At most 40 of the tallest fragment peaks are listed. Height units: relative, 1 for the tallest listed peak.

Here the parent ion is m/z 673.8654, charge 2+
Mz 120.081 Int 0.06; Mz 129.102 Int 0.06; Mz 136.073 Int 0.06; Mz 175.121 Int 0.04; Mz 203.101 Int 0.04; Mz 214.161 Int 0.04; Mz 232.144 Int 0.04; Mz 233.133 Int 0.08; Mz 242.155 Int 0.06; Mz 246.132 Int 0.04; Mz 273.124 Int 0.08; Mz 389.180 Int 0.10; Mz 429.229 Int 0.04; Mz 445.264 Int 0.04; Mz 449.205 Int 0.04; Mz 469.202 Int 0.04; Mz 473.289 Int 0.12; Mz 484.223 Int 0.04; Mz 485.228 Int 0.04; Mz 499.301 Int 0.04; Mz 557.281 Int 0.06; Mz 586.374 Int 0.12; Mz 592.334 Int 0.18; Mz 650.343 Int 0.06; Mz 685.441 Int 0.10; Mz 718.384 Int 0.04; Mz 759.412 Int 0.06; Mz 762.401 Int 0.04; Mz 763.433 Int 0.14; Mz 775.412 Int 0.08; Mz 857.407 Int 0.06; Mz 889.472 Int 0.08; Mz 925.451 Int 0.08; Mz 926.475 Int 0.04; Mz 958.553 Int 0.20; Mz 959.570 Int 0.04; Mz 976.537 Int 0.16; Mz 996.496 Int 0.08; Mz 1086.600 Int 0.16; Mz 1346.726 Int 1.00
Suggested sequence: YPQC[Carbamidomethyl]LVIGALGR
Estimated probability: 0.99
Mods: carbamidomethylation on C4; Precursor mass error: -1.0 ppm; Share of listed intensity explained: 31%; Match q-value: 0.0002; Measured neutral mass: 1345.716 Da
Labelled peaks:
Mz 120.081 Int 0.06 [?]; Mz 129.102 Int 0.06 [?]; Mz 136.073 Int 0.06 [?]; Mz 175.121 Int 0.04 [y1]; Mz 203.101 Int 0.04 [?]; Mz 214.161 Int 0.04 [?]; Mz 232.144 Int 0.04 [y2]; Mz 233.133 Int 0.08 [a2]; Mz 242.155 Int 0.06 [?]; Mz 246.132 Int 0.04 [?]; Mz 273.124 Int 0.08 [?]; Mz 389.180 Int 0.10 [b3]; Mz 429.229 Int 0.04 [?]; Mz 445.264 Int 0.04 [?]; Mz 449.205 Int 0.04 [?]; Mz 469.202 Int 0.04 [?]; Mz 473.289 Int 0.12 [y5]; Mz 484.223 Int 0.04 [?]; Mz 485.228 Int 0.04 [?]; Mz 499.301 Int 0.04 [?]; Mz 557.281 Int 0.06 [?]; Mz 586.374 Int 0.12 [y6]; Mz 592.334 Int 0.18 [y11²⁺]; Mz 650.343 Int 0.06 [?]; Mz 685.441 Int 0.10 [y7]; Mz 718.384 Int 0.04 [?]; Mz 759.412 Int 0.06 [?]; Mz 762.401 Int 0.04 [?]; Mz 763.433 Int 0.14 [?]; Mz 775.412 Int 0.08 [?]; Mz 857.407 Int 0.06 [b7-NH3]; Mz 889.472 Int 0.08 [?]; Mz 925.451 Int 0.08 [?]; Mz 926.475 Int 0.04 [?]; Mz 958.553 Int 0.20 [y9]; Mz 959.570 Int 0.04 [?]; Mz 976.537 Int 0.16 [?]; Mz 996.496 Int 0.08 [?]; Mz 1086.600 Int 0.16 [y10]; Mz 1346.726 Int 1.00 [?]

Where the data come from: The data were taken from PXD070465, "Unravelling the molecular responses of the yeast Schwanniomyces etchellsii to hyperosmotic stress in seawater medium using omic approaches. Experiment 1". The proteins had been digested by trypsin. The mass spectrometer was TripleTOF 6600+.